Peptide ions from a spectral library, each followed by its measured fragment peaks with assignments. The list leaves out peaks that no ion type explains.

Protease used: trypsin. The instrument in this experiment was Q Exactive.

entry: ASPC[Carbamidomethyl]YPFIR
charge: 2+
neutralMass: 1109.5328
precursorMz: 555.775
ions:
  - [120.081, 720, "imm. F"]
  - [133.043, 119, "imm. C(cam)"]
  - [136.076, 434, "imm. Y"]
  - [158.093, 53, "y1-NH3"]
  - [159.077, 59, "b2"]
  - [175.119, 360, "y1"]
  - [421.151, 61, "int PC[Carbamidomethyl]Y"]
  - [476.741, 55, "y7++"]
  - [515.294, 53, "y4-NH3"]
  - [532.324, 784, "y4"]
  - [695.388, 703, "y5"]
  - [855.418, 999, "y6"]
  - [952.468, 355, "y7"]
Match probability: 0.99

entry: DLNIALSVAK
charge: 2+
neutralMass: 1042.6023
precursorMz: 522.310
ions:
  - [129.103, 183, "y1-H2O"]
  - [130.086, 85, "y1-NH3"]
  - [147.113, 116, "y1"]
  - [157.134, 18, "int IA-CO"]
  - [159.114, 15, "int SV-CO"]
  - [185.128, 74, "int IA"]
  - [187.109, 21, "int SV"]
  - [200.140, 175, "y2-H2O"]
  - [201.124, 999, "a2"]
  - [218.150, 180, "y2"]
  - [228.135, 122, "int LN"]
  - [229.119, 178, "b2"]
  - [254.150, 64, "int ALS-H2O"]
  - [258.143, 24, "int SVA"]
  - [272.160, 47, "int ALS"]
  - [299.173, 66, "int NIA"]
  - [317.218, 65, "y3"]
  - [343.160, 95, "b3"]
  - [404.252, 119, "y4"]
  - [517.335, 64, "y5"]
  - [588.373, 306, "y6"]
  - [701.451, 35, "y7"]
  - [815.497, 53, "y8"]
Match probability: 0.99